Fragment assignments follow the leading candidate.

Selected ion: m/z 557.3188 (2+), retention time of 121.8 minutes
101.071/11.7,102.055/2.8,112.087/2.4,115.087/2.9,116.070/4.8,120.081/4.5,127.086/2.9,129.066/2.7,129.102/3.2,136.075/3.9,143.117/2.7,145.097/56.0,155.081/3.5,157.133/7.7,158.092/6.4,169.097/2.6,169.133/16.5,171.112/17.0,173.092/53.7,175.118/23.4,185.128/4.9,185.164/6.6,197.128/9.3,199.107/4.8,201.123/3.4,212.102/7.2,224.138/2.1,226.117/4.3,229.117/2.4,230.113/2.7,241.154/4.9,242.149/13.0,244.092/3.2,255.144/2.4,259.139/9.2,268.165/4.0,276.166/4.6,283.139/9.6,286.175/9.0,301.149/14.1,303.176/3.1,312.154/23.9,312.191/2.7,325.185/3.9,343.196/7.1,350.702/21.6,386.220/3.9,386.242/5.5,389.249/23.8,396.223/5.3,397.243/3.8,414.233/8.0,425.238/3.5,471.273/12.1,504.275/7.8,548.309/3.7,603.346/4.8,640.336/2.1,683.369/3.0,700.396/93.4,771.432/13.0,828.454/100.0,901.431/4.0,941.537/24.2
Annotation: y1 (175.118); y2 (276.166); y3 (389.249); y4 (504.275); y5 (603.346); y6 (700.396); y6(2+) (350.702); y7 (771.432); y7(2+) (386.220); y8 (828.454); y9 (941.537); y9(2+) (471.273); b2 (173.092); b3 (286.175); b4 (343.196); b5 (414.233); y1-NH3 (158.092); y2-NH3 (259.139); y6-NH3 (683.369); b2-H2O (155.081); b3-H2O (268.165); b4-H2O (325.185); b5-H2O (396.223); a2 (145.097); parent-H2O(2+) (548.309); internal-GA-CO (101.071); internal-GA (129.066); internal-IG-CO (143.117); internal-AI-CO (157.133); internal-AP (169.097); internal-PV-CO (169.133); internal-IG (171.112); internal-AI (185.128); internal-PV (197.128); internal-DL-CO (201.123); internal-GAP (226.117); internal-DL (229.117); internal-AIG (242.149); internal-PVD (312.154); internal-PVDL (425.238); imm R-NH3 (112.087)
Best candidate: TAIGAPVDLTR - 0.99
Mods: none | Error: +3.7 ppm | Intensity explained: 86% | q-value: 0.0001 | Precursor neutral mass: 1112.623 Da

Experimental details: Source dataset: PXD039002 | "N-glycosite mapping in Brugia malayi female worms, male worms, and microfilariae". Source species: Brugia malayi. Recorded for this sample: material: whole worms; time: adult male; treatment: PNGase F deglycosylation in 18O water; extract: total tryptic peptides (no enrichment). For digestion, trypsin was used. These spectra were measured on Q Exactive.